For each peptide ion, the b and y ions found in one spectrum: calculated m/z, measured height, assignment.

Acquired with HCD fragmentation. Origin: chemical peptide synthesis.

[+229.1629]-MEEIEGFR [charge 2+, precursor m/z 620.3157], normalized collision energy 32
175.119 ... 62 (y1)
322.187 ... 4 (y2)
361.211 ... 21 (b1)
379.209 ... 100 (y3)
490.253 ... 30 (b2)
508.251 ... 8 (y4)
619.296 ... 77 (b3)
621.336 ... 37 (y5)
732.380 ... 53 (b4)
750.378 ... 27 (y6)
861.423 ... 92 (b5)
879.421 ... 36 (y7)
918.444 ... 67 (b6)
1065.512 ... 32 (b7)

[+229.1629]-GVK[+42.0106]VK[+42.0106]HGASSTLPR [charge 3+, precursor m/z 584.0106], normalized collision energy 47
175.119 ... 36 (y1)
272.172 ... 26 (y2)
278.686 ... 5 (b3²⁺)
287.192 ... 17 (b1)
386.260 ... 39 (b2)
481.803 ... 4 (b6²⁺)
486.303 ... 6 (y4)
510.314 ... 9 (b7²⁺)
556.366 ... 100 (b3)
573.336 ... 5 (y5)
655.434 ... 40 (b4)
660.367 ... 13 (y6)
731.405 ... 10 (y7)
788.426 ... 45 (y8)
825.540 ... 14 (b5)
925.485 ... 13 (y9)
1095.591 ... 4 (y10)

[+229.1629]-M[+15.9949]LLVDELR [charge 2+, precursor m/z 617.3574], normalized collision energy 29
175.119 ... 27 (y1)
288.203 ... 100 (y2)
377.206 ... 9 (b1)
417.246 ... 64 (y3)
490.290 ... 5 (b2)
532.273 ... 3 (y4)
603.374 ... 8 (b3)
631.341 ... 4 (y5)
702.442 ... 7 (b4)
744.425 ... 5 (y6)
817.469 ... 29 (b5)
857.509 ... 10 (y7)
946.512 ... 37 (b6)
1059.596 ... 6 (b7)

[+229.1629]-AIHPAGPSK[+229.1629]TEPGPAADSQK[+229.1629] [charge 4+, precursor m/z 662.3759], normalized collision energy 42
252.671 ... 1 (y2²⁺)
276.179 ... 36 (b3²⁺)
296.187 ... 2 (y3²⁺)
301.207 ... 52 (b1)
324.705 ... 13 (b4²⁺)
360.224 ... 17 (b5²⁺)
376.276 ... 48 (y1)
388.734 ... 11 (b6²⁺)
414.291 ... 100 (b2)
439.940 ... 3 (b9³⁺)
473.264 ... 5 (y7²⁺)
473.622 ... 3 (b10³⁺)
504.334 ... 17 (y2)
516.636 ... 14 (b11³⁺)
548.987 ... 1 (b12³⁺)
550.301 ... 2 (y9²⁺)
551.350 ... 97 (b3)
567.994 ... 6 (b13³⁺)
591.366 ... 41 (y3)
624.347 ... 1 (y14³⁺)
648.403 ... 1 (b4)
659.406 ... 2 (b9²⁺)
706.393 ... 20 (y4)
709.930 ... 1 (b10²⁺)
719.440 ... 3 (b5)
774.451 ... 9 (b11²⁺)
776.462 ... 4 (b6)
777.430 ... 17 (y5)
848.468 ... 8 (y6)
851.488 ... 5 (b13²⁺)
936.017 ... 2 (y14²⁺)
945.520 ... 4 (y7)
964.528 ... 2 (y15²⁺)
1000.047 ... 1 (y16²⁺)
1002.542 ... 3 (y8)
1099.594 ... 6 (y9)

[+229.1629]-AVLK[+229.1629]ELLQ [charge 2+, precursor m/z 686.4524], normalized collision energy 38
147.076 ... 9 (y1)
260.160 ... 5 (y2)
301.207 ... 23 (b1)
400.276 ... 19 (b2)
435.812 ... 11 (b4²⁺)
500.334 ... 79 (b5²⁺)
513.360 ... 14 (b3)
556.876 ... 100 (b6²⁺)
613.418 ... 65 (b7²⁺)
859.545 ... 9 (y5)
870.618 ... 2 (b4)
972.629 ... 10 (y6)
999.660 ... 5 (b5)
1071.698 ... 13 (y7)
1112.744 ... 3 (b6)
1225.828 ... 2 (b7)

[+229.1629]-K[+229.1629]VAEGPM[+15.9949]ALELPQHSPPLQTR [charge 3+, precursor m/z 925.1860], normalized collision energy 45
175.119 ... 19 (y1)
276.167 ... 8 (y2)
294.218 ... 6 (b1²⁺)
307.685 ... 1 (y5²⁺)
343.752 ... 14 (b2²⁺)
356.211 ... 5 (y6²⁺)
379.270 ... 18 (b3²⁺)
404.225 ... 9 (y3)
443.792 ... 42 (b4²⁺)
472.302 ... 81 (b5²⁺)
517.309 ... 4 (y4)
520.829 ... 57 (b6²⁺)
587.428 ... 51 (b1)
594.347 ... 57 (b7²⁺)
614.362 ... 22 (y5)
629.865 ... 25 (b8²⁺)
686.497 ... 22 (b2)
711.415 ... 100 (y6)
750.928 ... 4 (b10²⁺)
757.534 ... 23 (b3)
798.447 ... 53 (y7)
886.576 ... 33 (b4)
935.506 ... 26 (y8)
943.598 ... 37 (b5)
1040.651 ... 4 (b6)
1063.564 ... 10 (y9)
1160.617 ... 57 (y10)
1187.686 ... 2 (b7)
1273.701 ... 9 (y11)
1402.744 ... 3 (y12)

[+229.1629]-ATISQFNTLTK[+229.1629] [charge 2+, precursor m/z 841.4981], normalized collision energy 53
301.207 ... 100 (b1)
376.276 ... 22 (y1)
402.255 ... 96 (b2)
403.253 ... 8 (y5²⁺)
477.323 ... 15 (y2)
515.339 ... 27 (b3)
590.407 ... 5 (y3)
602.371 ... 23 (b4)
691.455 ... 2 (y4)
730.430 ... 10 (b5)
877.498 ... 2 (b6)
991.541 ... 2 (b7)

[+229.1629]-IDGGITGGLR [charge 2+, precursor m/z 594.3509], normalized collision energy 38
175.119 ... 59 (y1)
288.203 ... 3 (y2)
343.254 ... 27 (b1)
345.224 ... 3 (y3)
402.246 ... 8 (y4)
458.281 ... 63 (b2)
503.294 ... 8 (y5)
515.303 ... 7 (b3)
572.324 ... 45 (b4)
616.378 ... 2 (y6)
673.399 ... 4 (y7)
685.408 ... 31 (b5)
730.421 ... 100 (y8)
786.456 ... 11 (b6)
843.477 ... 13 (b7)
845.448 ... 40 (y9)
900.499 ... 39 (b8)
1013.583 ... 12 (b9)

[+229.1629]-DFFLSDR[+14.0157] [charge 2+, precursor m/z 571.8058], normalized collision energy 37
189.135 ... 100 (y1)
304.162 ... 3 (y2)
345.197 ... 31 (b1)
391.194 ... 5 (y3)
492.266 ... 23 (b2)
504.278 ... 7 (y4)
639.334 ... 40 (b3)
651.346 ... 10 (y5)
752.418 ... 20 (b4)
798.414 ... 35 (y6)
839.450 ... 10 (b5)
954.477 ... 35 (b6)

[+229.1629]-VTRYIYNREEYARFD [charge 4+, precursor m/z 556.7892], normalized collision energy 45
134.045 ... 25 (y1)
281.113 ... 46 (y2)
293.697 ... 100 (b3²⁺)
329.239 ... 92 (b1)
375.229 ... 29 (b4²⁺)
430.286 ... 71 (b2)
431.771 ... 50 (b5²⁺)
432.586 ... 17 (b8³⁺)
437.214 ... 25 (y3)
475.600 ... 25 (b9³⁺)
508.251 ... 67 (y4)
513.303 ... 42 (b6²⁺)
518.614 ... 67 (b10³⁺)
570.324 ... 46 (b7²⁺)
572.968 ... 17 (b11³⁺)
596.647 ... 21 (b12³⁺)
671.315 ... 58 (y5)
681.807 ... 50 (y10²⁺)
738.349 ... 46 (y11²⁺)
800.357 ... 29 (y6)
819.881 ... 17 (y12²⁺)
929.400 ... 25 (y7)